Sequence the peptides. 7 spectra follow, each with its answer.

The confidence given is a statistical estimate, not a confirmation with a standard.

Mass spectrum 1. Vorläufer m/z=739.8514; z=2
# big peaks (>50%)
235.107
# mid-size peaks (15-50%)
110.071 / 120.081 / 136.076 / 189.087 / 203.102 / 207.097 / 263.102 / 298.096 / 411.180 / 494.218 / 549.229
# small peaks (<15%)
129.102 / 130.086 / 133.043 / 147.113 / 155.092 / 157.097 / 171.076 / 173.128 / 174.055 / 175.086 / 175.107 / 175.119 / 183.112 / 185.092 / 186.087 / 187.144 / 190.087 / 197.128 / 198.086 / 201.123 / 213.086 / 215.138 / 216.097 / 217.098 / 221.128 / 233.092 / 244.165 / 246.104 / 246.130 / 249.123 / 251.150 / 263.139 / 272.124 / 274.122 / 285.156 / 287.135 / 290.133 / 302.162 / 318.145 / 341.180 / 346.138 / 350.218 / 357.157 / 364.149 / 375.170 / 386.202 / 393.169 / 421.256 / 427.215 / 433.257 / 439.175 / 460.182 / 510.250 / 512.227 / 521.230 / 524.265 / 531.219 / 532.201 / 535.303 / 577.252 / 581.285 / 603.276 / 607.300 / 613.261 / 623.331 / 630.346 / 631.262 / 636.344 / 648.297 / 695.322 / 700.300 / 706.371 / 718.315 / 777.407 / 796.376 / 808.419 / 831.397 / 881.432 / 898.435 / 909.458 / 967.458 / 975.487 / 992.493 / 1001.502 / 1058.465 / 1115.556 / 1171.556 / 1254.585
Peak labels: y2 +TS at 207.097, y6 at 718.315, y7 +I at 831.397, y9 +AV at 1001.502, y10 +N at 1115.556, b2 +DF at 263.102, b3 +T at 364.149, b5 +NA at 549.229, b6 +V at 648.297, b8 +IH at 898.435, b9 +C(cam) at 1058.465, b10 +L at 1171.556, y2-H2O at 189.087, y3-H2O at 290.133, y6-H2O at 700.300, b3-H2O at 346.138, b4-H2O at 460.182, b5-H2O at 531.219, b5-NH3 at 532.201, b6-NH3 at 631.262, b9-NH3(2+) at 521.230, b11-H2O at 1254.585, a2 at 235.107, int(TT-CO) at 175.107, int(TT-H2O) at 185.092, int(NA) at 186.087, int(LT-CO) at 187.144, int(LT-H2O) at 197.128, int(TN-H2O) at 198.086, int(TT) at 203.102, int(LT) at 215.138, int(TN) at 216.097, int(FT-CO) at 221.128, int(FT) at 249.123, int(IH) at 251.150, int(C(cam)L) at 274.122, int(NAV) at 285.156, int(TNA) at 287.135, int(HC(cam)) at 298.096, int(VIH) at 350.218, int(C(cam)LT-H2O) at 357.157, int(C(cam)LT) at 375.170, int(TNAV) at 386.202, int(IHC(cam)) at 411.180, int(AVIH) at 421.256, int(VIHC(cam)) at 510.250, int(HC(cam)LT) at 512.227, int(IHC(cam)L) at 524.265, imm. H at 110.071, imm. F at 120.081, imm. C(cam) at 133.043
Ranked matches:
1. DFTNAVIHC(cam)LTTS (0.99)
Formula: C63H99N17O22S
Precursor error: +0.8 ppm
Matched intensity: 69%
Taxon: Spodoptera frugiperda
Observed mass: 1477.688 Da

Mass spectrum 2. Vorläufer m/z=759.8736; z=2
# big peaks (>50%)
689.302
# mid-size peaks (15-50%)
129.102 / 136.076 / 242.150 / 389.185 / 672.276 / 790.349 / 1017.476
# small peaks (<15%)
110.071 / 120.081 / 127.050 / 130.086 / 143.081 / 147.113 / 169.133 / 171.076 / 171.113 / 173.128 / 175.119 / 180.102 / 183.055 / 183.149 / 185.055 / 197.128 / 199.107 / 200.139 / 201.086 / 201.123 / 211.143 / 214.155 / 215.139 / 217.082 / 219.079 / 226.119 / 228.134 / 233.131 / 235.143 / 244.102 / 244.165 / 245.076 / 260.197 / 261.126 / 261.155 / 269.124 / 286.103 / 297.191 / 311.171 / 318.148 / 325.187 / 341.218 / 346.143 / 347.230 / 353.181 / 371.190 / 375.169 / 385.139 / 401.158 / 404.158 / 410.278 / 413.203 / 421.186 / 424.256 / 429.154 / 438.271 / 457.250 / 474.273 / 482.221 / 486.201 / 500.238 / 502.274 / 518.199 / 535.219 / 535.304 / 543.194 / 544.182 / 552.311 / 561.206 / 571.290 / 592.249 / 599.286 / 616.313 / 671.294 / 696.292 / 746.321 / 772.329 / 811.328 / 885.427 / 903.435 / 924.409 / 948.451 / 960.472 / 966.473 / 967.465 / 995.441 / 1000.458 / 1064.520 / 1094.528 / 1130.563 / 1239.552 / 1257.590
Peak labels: y1 +K at 147.113, y2 +N at 261.155, y3 +C(cam) at 421.186, y5 +GN at 592.249, y6 +P at 689.302, y7 +T at 790.349, y8 +L at 903.435, y9 +N at 1017.476, y10 +I at 1130.563, b3 +AGL at 242.150, b4 +M(ox) at 389.185, b5 +I at 502.274, b6 +N at 616.313, y1-H2O at 129.102, y1-NH3 at 130.086, y3-NH3 at 404.158, y4-NH3 at 518.199, y6-NH3 at 672.276, y8-H2O at 885.427, y9-NH3 at 1000.458, y9-H2O(2+) at 500.238, b4-CH4SO at 325.187, b5-CH4SO at 438.271, b6-CH4SO at 552.311, b6-NH3 at 599.286, a3 at 214.155, a5 at 474.273, int(GL) at 171.113, int(LT-H2O) at 197.128, int(TP) at 199.107, int(IN-CO) at 200.139, int(LT) at 215.139, int(IN) at 228.134, int(LM(ox)-CO) at 233.131, int(LM(ox)) at 261.126, int(PGN) at 269.124, int(GLM(ox)) at 318.148, int(INL) at 341.218, int(M(ox)IN) at 375.169, int(PGNC(cam)) at 429.154, int(PGNC(cam)N) at 543.194
Ranked matches:
1. AGLM(ox)INLTPGNC(cam)NK (0.99)
Formula: C62H107N19O21S2
Precursor error: -0.3 ppm
Matched intensity: 65%
Taxon: Spodoptera frugiperda
Observed mass: 1517.733 Da

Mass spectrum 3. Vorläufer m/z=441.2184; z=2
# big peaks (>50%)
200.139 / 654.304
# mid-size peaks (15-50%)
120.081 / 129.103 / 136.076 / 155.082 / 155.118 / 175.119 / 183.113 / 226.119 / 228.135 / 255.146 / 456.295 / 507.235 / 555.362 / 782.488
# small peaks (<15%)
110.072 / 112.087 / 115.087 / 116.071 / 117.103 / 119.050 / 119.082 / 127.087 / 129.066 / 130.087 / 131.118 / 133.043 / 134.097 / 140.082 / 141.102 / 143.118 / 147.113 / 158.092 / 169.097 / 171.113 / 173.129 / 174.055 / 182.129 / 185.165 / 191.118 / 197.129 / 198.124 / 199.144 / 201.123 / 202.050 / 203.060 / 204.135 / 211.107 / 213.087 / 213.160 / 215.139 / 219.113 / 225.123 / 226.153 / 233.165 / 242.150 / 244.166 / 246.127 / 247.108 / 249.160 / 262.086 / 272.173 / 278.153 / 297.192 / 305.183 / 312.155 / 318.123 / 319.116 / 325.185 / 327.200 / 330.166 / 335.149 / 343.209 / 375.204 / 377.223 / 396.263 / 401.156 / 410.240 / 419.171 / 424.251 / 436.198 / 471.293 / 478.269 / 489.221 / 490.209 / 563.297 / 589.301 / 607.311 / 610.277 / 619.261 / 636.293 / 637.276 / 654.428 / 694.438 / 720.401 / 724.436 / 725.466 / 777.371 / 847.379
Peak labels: y1 +R at 175.119, y2 +C(cam) at 335.149, y3 +T at 436.198, y4 +A at 507.235, y5 +F at 654.304, b2 +NI at 228.135, b3 +F at 375.204, y1-NH3 at 158.092, y2-NH3 at 318.123, y3-NH3 at 419.171, y4-H2O at 489.221, y4-NH3 at 490.209, y5-H2O at 636.293, y5-NH3 at 637.276, b2-NH3 at 211.107, a2 at 200.139, imm. R-NH3 at 112.087, imm. F at 120.081, imm. C(cam) at 133.043
Ranked matches:
1. NIFATC(cam)R (0.98)
Formula: C37H60N12O11S
Precursor error: -0.3 ppm
Matched intensity: 36%
Observed mass: 880.422 Da

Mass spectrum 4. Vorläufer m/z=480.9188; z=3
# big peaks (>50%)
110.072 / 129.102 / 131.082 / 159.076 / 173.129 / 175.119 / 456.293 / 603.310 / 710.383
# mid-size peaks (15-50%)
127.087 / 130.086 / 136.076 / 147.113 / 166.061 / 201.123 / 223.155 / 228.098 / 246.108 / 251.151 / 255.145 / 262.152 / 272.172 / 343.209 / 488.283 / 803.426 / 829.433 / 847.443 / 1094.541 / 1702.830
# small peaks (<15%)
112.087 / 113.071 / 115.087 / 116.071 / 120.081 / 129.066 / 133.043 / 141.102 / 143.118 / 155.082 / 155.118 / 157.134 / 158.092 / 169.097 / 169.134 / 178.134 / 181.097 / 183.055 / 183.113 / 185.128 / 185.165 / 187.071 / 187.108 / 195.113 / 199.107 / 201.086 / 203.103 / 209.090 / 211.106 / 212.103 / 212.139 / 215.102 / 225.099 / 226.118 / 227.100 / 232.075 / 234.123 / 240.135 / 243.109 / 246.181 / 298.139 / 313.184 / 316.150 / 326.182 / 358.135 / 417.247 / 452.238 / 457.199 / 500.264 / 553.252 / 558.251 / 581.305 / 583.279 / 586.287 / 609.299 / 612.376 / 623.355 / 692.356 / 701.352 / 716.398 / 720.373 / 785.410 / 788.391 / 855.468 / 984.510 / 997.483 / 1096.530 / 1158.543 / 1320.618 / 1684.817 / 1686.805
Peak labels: y1 +R at 175.119, y2 +P at 272.172, y3 +A at 343.209, y4 +I at 456.293, y6 +GV at 612.376, y8 +EN at 855.468, y9 +E at 984.510, b2 +VD at 215.102, b5 +NKE at 586.287, y1-NH3 at 158.092, y2-NH3 at 255.145, y3-NH3 at 326.182, a2 at 187.108, imm. R-NH3 at 112.087
Ranked matches:
1. VDNKEENGVIAPR (0.99)
Formula: C60H101N19O22
Precursor error: -1.6 ppm
Matched intensity: 17%
Observed mass: 1439.735 Da

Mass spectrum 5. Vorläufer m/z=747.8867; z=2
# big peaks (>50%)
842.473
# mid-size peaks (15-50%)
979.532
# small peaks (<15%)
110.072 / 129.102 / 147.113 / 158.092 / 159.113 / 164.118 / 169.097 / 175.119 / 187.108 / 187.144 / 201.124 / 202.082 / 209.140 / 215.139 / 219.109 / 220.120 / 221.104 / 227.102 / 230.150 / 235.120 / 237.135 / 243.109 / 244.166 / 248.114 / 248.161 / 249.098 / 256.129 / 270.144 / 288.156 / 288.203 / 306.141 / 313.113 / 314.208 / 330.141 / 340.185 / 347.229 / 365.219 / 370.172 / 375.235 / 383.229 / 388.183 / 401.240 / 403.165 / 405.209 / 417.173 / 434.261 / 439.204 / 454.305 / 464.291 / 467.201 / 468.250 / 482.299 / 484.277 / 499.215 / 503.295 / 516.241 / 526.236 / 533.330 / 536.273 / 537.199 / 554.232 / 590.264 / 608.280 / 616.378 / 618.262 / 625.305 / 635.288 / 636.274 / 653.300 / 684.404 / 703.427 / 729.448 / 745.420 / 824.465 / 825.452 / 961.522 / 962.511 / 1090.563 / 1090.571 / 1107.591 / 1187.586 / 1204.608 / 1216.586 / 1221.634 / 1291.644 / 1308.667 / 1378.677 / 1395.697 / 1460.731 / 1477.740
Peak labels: y1 +R at 175.119, y2 +L at 288.203, y3 +S at 375.235, y4 +Q at 503.295, y5 +L at 616.378, y6 +E at 745.420, y7 +P at 842.473, y8 +H at 979.532, y9 +Q at 1107.591, y10 +N at 1221.634, y11 +S at 1308.667, y12 +S at 1395.697, b2 +VS at 187.108, b4 +SN at 388.183, b5 +Q at 516.241, b6 +H at 653.300, y1-NH3 at 158.092, y7-H2O at 824.465, y7-NH3 at 825.452, y8-H2O at 961.522, y8-NH3 at 962.511, y9-NH3 at 1090.563, y10-NH3 at 1204.608, y11-NH3 at 1291.644, y12-NH3 at 1378.677, b2-H2O at 169.097, b3-H2O at 256.129, b4-H2O at 370.172, b5-NH3 at 499.215, b6-H2O at 635.288, b6-NH3 at 636.274, a2 at 159.113, a6 at 625.305, int(SL) at 201.124, int(SN) at 202.082, int(PE) at 227.102, int(HP) at 235.120, int(NQ) at 243.109, int(SNQ) at 330.141, int(PEL) at 340.185, int(SSNQ) at 417.173, int(SNQH) at 467.201, imm. H at 110.072
Ranked matches:
1. VSSNQHPELQSLR (0.99)
Formula: C62H103N21O22
Precursor error: +0.1 ppm
Matched intensity: 64%
Observed mass: 1493.759 Da

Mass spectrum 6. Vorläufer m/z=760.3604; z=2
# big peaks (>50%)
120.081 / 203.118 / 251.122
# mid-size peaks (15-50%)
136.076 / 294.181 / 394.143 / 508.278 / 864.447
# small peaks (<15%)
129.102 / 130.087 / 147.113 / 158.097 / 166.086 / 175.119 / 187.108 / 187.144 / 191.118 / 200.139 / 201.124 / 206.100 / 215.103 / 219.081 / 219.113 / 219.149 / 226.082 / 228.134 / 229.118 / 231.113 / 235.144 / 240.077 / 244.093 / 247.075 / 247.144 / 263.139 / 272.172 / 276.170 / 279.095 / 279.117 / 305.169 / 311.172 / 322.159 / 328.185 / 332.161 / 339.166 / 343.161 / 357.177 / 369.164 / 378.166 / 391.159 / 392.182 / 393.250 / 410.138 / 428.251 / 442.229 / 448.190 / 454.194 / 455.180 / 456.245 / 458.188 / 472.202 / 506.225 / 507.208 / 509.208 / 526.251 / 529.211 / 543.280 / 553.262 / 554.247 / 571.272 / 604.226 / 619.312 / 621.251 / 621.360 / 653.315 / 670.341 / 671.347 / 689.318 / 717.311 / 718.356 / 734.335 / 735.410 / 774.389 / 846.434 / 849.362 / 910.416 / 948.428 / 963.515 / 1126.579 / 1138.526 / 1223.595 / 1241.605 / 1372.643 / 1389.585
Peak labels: y1 +K at 147.113, y2 +F at 294.181, y3 +V at 393.250, y4 +D at 508.278, y5 +I at 621.360, y6 +N at 735.410, y7 +E at 864.447, y8 +V at 963.515, y9 +Y at 1126.579, y10 +D at 1241.605, y11 +M at 1372.643, b2 +FM at 279.117, b3 +D at 394.143, y1-H2O at 129.102, y1-NH3 at 130.087, y2-H2O at 276.170, y7-H2O at 846.434, y10-H2O at 1223.595, a2 at 251.122, int(DV-CO) at 187.108, int(NI-CO) at 200.139, int(VE-CO) at 201.124, int(DV) at 215.103, int(MD-CO) at 219.081, int(VF-CO) at 219.149, int(EN-H2O) at 226.082, int(NI) at 228.134, int(VE) at 229.118, int(YV-CO) at 235.144, int(EN) at 244.093, int(MD) at 247.075, int(VF) at 247.144, int(YV) at 263.139, int(DY) at 279.095, int(IDV) at 328.185, int(ENI-H2O) at 339.166, int(VEN) at 343.161, int(ENI) at 357.177, int(DYV) at 378.166, int(YVE) at 392.182, int(MDY) at 410.138, int(NIDV) at 442.229, int(VENI) at 456.245, int(ENID) at 472.202, int(YVEN) at 506.225, int(DYVE) at 507.208, int(MDYV) at 509.208, imm. F at 120.081, imm. Y at 136.076
Ranked matches:
1. FMDYVENIDVFK (0.99)
Formula: C71H102N14O21S
Precursor error: -0.1 ppm
Matched intensity: 70%
Taxon: Spodoptera frugiperda
Observed mass: 1518.706 Da

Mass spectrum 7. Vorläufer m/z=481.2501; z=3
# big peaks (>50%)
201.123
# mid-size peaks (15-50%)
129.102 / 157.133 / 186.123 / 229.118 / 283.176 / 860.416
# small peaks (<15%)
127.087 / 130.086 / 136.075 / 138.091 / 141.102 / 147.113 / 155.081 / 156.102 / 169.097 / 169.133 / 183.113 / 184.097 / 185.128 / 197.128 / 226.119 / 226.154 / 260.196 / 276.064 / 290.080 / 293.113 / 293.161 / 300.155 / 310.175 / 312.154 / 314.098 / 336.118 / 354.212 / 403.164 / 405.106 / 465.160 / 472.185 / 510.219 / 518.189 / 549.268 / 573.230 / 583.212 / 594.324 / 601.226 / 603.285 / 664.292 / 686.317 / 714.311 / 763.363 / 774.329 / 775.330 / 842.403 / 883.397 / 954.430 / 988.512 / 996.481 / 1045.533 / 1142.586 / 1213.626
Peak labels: y1 +K at 147.113, y2 +I at 260.196, y4 +C(cam)E at 549.268, y5 +D at 664.292, y6 +V at 763.363, y7 +P at 860.416, y8 +K at 988.512, y9 +G at 1045.533, y10 +P at 1142.586, y11 +A at 1213.626, b2 +DL at 229.118, b3 +A at 300.155, y1-H2O at 129.102, y1-NH3 at 130.086, y7-H2O at 842.403, a2 at 201.123, int(PG-CO) at 127.087, int(AP-CO) at 141.102, int(PG) at 155.081, int(LA-CO) at 157.133, int(AP) at 169.097, int(PV-CO) at 169.133, int(LA) at 185.128, int(GK) at 186.123, int(PV) at 197.128, int(APG) at 226.119, int(KP) at 226.154, int(DC(cam)) at 276.064, int(PGK) at 283.176, int(C(cam)E) at 290.080, int(PVD) at 312.154, int(APGK) at 354.212, int(C(cam)EI) at 403.164, int(DC(cam)E) at 405.106, int(PVDC(cam)) at 472.185, int(DC(cam)EI) at 518.189, int(PGKPVD) at 594.324, int(PVDC(cam)E) at 601.226, int(PVDC(cam)EI) at 714.311
Ranked matches:
1. DLAPGKPVDC(cam)EIK (0.99)
Formula: C62H104N16O21S
Precursor error: +0.1 ppm
Matched intensity: 88%
Taxon: Spodoptera frugiperda
Observed mass: 1440.728 Da

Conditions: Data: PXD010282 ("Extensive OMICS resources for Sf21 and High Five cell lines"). The study's record names Spodoptera frugiperda and Trichoplusia ni. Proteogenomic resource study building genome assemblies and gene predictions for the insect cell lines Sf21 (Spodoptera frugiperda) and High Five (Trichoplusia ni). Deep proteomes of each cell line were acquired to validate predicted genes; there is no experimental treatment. Cleavage enzyme: trypsin. Peaks come from MaxQuant's processed lists, in which most multiply charged fragments are given as 1+.